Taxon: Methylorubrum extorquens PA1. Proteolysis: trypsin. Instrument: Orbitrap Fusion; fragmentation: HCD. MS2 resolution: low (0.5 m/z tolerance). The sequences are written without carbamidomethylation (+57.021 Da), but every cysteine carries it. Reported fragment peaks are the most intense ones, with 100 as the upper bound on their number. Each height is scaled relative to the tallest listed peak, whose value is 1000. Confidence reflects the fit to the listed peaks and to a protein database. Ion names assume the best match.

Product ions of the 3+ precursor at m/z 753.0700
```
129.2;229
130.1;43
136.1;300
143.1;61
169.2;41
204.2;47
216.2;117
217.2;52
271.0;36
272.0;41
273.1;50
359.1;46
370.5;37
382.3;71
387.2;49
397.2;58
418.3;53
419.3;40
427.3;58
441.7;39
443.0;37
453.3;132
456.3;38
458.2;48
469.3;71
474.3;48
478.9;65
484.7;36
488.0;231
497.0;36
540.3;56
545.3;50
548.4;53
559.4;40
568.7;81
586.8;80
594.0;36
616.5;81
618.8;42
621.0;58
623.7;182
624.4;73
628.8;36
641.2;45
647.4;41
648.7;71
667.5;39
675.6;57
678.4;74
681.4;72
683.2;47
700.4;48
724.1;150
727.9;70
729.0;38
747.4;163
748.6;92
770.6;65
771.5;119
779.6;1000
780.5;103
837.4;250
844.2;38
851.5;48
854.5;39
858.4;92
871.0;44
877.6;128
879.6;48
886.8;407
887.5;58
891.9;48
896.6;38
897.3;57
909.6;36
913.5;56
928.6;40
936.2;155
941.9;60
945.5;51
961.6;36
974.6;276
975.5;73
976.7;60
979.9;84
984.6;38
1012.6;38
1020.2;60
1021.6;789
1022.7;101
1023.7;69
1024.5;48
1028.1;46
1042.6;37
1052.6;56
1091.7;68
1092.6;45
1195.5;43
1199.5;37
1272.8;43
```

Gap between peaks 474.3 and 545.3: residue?
The spacing comes out at 71.0. That corresponds to alanine (A), residue mass 71.0.

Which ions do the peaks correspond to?
y4 at 474.3 | y5 at 545.3 | y8++ at 453.3 | y11++ at 623.7 | y13+++ at 488.0 | y14++ at 779.6 | y15++ at 837.4 | y16++ at 886.8 | y17++ at 936.2 | y19++ at 1021.6 | y20+++ at 724.1 | b2 at 216.2 | b4 at 387.2 | b7 at 700.4 | b9 at 896.6 | y4-H2O at 456.3 | y8-H2O at 887.5 | y16-H2O++ at 877.6 | b5-NH3 at 469.3 | p-H2O+++ at 747.4

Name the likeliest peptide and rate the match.
SKGNVVDPVDLIDRFGADALR, probability 99%